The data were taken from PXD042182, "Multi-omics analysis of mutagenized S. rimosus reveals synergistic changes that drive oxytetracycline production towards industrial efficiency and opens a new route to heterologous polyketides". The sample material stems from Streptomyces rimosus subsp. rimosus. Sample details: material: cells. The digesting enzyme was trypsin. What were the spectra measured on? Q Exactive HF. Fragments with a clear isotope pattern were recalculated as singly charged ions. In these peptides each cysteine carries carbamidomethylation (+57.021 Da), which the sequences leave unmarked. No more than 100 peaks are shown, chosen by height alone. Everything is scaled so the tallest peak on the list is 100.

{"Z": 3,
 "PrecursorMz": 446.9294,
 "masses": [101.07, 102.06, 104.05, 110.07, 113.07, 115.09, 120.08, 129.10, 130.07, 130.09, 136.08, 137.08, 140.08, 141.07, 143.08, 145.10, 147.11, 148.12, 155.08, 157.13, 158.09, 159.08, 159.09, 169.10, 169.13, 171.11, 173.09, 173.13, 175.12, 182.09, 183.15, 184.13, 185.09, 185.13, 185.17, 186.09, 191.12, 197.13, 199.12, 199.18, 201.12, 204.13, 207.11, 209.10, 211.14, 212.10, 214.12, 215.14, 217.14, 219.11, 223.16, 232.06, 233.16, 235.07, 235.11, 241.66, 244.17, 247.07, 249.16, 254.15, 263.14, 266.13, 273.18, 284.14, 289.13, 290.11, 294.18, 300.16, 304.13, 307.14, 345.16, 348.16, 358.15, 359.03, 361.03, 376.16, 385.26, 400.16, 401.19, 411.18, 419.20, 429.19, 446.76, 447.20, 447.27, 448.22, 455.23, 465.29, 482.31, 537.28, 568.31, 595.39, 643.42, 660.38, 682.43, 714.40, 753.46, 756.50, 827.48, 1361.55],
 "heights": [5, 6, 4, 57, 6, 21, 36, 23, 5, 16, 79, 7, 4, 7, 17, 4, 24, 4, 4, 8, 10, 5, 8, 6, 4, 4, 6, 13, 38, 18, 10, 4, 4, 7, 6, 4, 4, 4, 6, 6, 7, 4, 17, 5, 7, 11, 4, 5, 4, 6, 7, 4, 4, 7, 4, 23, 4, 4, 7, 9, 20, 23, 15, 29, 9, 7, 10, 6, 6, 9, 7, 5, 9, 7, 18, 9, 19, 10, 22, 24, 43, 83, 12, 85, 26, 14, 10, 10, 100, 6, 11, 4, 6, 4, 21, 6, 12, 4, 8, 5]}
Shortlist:
1) AAATGTLASLPPLR: very high
Formula: C59H103N17O18
Calculated mass: 1337.7667 Da
Precursor error: -0.2 ppm
Explained intensity: 22%
Backbone bonds with an ion: 8 of 13
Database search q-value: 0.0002
Species: Streptomyces rimosus
Precursor neutral mass: 1337.766 Da
Order not shown by the fragments: T4-L7, P12-L13
Fragment annotation:
- a2, 115.09
- b2, 143.08
- y1-17, 158.09
- y1, 175.12
- b3, 214.12
- y4^2, 241.66
- y3, 385.26
- b6-18, 455.23
- y4-17, 465.29
- y4, 482.31
- b7-18, 568.31
- y5, 595.39
- y6, 682.43
- y7, 753.46